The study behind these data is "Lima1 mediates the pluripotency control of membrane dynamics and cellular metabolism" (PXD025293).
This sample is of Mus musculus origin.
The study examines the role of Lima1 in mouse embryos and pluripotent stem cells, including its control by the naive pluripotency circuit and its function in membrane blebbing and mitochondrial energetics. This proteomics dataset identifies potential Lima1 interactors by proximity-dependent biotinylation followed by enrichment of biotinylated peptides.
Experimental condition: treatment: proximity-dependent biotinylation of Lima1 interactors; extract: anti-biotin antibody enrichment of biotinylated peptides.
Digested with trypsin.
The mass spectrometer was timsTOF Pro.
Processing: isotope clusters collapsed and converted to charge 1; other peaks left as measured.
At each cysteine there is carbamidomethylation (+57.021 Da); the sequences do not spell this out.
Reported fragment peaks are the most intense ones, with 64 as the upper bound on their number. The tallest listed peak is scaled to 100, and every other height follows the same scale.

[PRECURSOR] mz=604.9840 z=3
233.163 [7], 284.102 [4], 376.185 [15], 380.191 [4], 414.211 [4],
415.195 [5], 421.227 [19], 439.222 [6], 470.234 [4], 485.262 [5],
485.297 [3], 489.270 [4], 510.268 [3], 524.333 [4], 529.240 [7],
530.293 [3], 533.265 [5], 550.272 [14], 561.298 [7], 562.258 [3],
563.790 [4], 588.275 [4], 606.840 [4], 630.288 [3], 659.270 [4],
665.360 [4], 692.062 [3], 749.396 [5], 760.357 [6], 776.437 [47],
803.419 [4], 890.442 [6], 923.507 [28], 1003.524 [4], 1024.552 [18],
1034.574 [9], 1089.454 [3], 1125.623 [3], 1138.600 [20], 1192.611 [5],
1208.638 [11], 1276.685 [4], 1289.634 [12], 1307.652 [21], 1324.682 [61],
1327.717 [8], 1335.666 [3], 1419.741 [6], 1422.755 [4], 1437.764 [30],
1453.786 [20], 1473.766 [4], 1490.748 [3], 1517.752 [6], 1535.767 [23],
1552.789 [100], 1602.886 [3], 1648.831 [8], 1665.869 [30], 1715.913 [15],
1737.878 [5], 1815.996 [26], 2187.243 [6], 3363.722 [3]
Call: FLDLWNTFLLEHHK
Reliability: confident, 99%
Formula: C88H125N21O21
Monoisotopic mass: 1811.9359 Da
Mass error: -3.2 ppm
Bond coverage: 10 of 13
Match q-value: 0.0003
From protein: DCN1-like protein 2 (Dcun1d2, Q8BZJ7)
Position in protein: 192-205
Species: Mus musculus
Precursor neutral mass: 1811.930 Da
Identified fragments: 421.23 [y3] | 550.27 [y4] | 776.44 [y6] | 923.51 [y7] | 1024.55 [y8] | 1138.60 [y9] | 1324.68 [y10] | 1437.76 [y11] | 1552.79 [y12] | 1665.87 [y13] | 376.19 [b3] | 489.27 [b4] | 890.44 [b7] | 561.30 [y9-NH3++] | 1307.65 [y10-NH3] | 1419.74 [y11-H2O] | 1535.77 [y12-NH3] | 1648.83 [b13-H2O] | 233.16 [a2] | 380.19 [LEH internal] | 414.21 [LWN internal] | 415.20 [DLW internal] | 529.24 [DLWN internal]